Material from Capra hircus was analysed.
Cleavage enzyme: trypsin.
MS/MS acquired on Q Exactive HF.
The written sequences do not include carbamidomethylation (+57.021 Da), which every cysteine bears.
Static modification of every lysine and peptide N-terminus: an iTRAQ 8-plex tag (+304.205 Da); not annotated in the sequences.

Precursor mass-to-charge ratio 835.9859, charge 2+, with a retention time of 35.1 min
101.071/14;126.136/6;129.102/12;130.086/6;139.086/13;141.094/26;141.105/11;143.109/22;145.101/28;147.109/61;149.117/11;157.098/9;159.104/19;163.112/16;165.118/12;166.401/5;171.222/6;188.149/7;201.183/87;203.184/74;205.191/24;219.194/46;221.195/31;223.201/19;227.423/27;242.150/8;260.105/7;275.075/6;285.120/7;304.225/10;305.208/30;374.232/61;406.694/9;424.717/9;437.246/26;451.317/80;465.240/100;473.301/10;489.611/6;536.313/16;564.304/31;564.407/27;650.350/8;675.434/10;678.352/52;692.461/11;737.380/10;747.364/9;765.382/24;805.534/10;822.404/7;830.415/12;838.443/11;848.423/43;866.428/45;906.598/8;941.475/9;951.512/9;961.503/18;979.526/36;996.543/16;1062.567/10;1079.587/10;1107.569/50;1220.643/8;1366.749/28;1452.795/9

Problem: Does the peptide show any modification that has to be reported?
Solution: No, there is none to report.

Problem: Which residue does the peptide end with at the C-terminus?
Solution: The residue is lysine (K).

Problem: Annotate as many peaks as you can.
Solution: 451.317 (y_1 +K), 564.407 (y_2 +I), 692.461 (y_3 +Q), 805.534 (y_4 +L), 906.598 (y_5 +T), 465.240 (b_1 +C), 564.304 (b_2 +V), 678.352 (b_3 +N), 765.382 (b_4 +S), 866.428 (b_5 +T), 979.526 (b_6 +L), 1107.569 (b_7 +Q), 1220.643 (b_8 +I), 675.434 (y_3-NH3), 747.364 (b_4-H2O), 848.423 (b_5-H2O), 961.503 (b_6-H2O), 437.246 (a_1), 536.313 (a_2), 650.350 (a_3), 951.512 (a_6), 242.150 (int(LQ)), 101.071 (immonium Q)

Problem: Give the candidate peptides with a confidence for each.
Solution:
* CVNSTLQIK (99%)

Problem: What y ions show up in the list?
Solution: y1, y2, y3, y4 and y5.

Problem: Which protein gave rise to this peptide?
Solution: Adenylyl cyclase-associated protein (CAP1, A0A452FHV8), residues 353 to 361 (not unique: other genes encoding it, 1).